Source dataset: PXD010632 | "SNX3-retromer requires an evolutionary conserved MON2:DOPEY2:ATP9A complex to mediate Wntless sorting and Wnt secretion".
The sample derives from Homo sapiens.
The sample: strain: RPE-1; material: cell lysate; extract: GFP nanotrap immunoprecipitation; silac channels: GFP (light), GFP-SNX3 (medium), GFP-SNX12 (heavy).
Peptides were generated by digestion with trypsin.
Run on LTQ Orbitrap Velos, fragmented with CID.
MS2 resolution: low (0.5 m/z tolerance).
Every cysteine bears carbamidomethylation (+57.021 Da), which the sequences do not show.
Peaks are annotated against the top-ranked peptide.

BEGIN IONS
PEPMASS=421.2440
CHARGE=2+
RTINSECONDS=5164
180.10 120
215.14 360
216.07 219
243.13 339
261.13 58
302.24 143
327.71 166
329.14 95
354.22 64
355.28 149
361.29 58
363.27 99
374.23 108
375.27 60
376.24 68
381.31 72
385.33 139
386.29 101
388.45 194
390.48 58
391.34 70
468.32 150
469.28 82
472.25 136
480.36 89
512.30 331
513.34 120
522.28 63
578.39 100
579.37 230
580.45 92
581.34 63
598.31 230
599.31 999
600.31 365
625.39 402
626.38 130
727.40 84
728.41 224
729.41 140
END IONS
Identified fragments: 355.28 (y3 +GFK(+4.03)), 468.32 (y4 +I), 599.31 (y5 +M), 728.41 (y6 +E), 243.13 (b2 +LE), 374.23 (b3 +M), 215.14 (a2), 600.31 (y5+i)
Rank 1: LEMIGFK(+4.03)
P(correct): 0.99
Modified residues: a SILAC label on K7
Chemical formula: C39H60[2H]4N8O10S
Mass error: +2.1 ppm
Intensity explained: 40%
Protein match: Conserved oligomeric Golgi complex subunit 2 (COG2, Q14746)
Organism: Homo sapiens
Neutral mass: 840.473 Da
Stretches of unproven order: G5-K7